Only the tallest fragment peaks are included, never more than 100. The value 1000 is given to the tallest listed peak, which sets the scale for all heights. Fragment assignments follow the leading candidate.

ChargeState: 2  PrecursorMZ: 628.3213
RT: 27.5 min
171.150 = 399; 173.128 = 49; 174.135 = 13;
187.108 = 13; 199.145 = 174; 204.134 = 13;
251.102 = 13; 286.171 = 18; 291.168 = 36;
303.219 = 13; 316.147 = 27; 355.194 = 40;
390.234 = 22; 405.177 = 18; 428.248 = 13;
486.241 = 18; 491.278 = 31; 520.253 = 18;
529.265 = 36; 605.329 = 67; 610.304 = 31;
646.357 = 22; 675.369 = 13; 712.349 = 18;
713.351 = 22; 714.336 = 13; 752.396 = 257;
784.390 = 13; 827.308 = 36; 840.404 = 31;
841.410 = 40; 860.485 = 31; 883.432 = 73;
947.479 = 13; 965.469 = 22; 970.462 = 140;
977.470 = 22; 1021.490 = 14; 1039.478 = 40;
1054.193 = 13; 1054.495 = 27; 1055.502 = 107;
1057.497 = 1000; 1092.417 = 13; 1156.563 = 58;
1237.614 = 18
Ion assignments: y2 (204.134); y3 (291.168); y4 (390.234); y5 (491.278); y6 (605.329); y7 (752.396); y8 (883.432); y9 (970.462); y10 (1057.497); y11 (1156.563); b2 (199.145); b3 (286.171); b9 (965.469); y2-NH3 (187.108); y10-H2O (1039.478); y10-H2O++ (520.253); b4-H2O (355.194); b5-H2O (486.241); b9-H2O (947.479); a2 (171.150); int(VSSM) (405.177)
Candidate: VVSSMFNTVSGK (0.99)
Modifications: none; Chemical formula: C54H90N14O18S; Calculated mass: 1254.6278 Da; Mass error: +0.2 ppm; Bond coverage: 10 of 11; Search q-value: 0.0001; Measured neutral mass: 1254.628 Da

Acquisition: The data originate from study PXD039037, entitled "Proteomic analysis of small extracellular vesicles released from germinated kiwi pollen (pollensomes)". Biological source: Actinidia chinensis. Recorded for this sample: material: extracellular vesicles from pollen; treatment: germinated pollen; medium: germination medium (10% sucrose, boric acid, calcium nitrate). The proteins were cleaved with trypsin. For these measurements the instrument was TripleTOF 6600.